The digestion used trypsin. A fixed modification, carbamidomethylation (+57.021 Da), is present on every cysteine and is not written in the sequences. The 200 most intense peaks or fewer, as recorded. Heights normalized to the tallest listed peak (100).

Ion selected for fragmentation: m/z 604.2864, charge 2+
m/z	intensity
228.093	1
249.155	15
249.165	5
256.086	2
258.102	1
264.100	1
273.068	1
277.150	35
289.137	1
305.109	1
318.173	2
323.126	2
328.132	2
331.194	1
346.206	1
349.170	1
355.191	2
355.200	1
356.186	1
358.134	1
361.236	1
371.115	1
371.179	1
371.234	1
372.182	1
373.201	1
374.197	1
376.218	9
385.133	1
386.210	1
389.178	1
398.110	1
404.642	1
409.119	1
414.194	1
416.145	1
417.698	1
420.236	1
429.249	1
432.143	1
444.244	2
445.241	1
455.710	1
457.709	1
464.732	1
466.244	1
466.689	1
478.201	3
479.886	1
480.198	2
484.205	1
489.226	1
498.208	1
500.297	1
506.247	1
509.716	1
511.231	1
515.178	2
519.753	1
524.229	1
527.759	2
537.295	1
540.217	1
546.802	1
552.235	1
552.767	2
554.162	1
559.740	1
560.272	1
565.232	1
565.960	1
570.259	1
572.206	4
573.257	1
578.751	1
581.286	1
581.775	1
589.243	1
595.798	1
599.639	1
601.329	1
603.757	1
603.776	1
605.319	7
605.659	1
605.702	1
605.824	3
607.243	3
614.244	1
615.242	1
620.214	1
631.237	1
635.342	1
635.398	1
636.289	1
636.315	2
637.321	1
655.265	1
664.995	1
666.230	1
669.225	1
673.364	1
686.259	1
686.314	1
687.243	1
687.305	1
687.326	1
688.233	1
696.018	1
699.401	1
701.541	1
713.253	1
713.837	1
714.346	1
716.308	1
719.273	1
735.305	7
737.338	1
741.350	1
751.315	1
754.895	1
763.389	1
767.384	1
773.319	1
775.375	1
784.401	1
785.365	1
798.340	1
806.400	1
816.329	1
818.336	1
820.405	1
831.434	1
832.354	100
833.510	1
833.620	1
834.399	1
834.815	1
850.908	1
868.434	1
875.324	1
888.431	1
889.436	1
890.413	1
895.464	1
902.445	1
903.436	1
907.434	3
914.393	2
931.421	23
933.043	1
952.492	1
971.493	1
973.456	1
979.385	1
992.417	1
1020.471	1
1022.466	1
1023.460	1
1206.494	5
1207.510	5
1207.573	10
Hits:
1) YLVPQECGNK | confident
Chemical formula: C52H82N14O17S
Monoisotopic mass: 1206.5703 Da
Mass error: -10.0 ppm
Explained intensity: 52%
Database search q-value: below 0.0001
Residues the ladder does not order: Y1-L2, G8-K10
Peak identities:
| m/z | ion |
|---|---|
| 249.155 | a2 |
| 277.150 | b2 |
| 318.173 | y3 |
| 376.218 | b3 |
| 478.201 | y4 |
| 572.206 | int PQECG |
| 589.243 | y5-18 |
| 601.329 | b5 |
| 607.243 | y5 |
| 735.305 | y6 |
| 832.354 | y7 |
| 914.393 | y8-17 |
| 931.421 | y8 |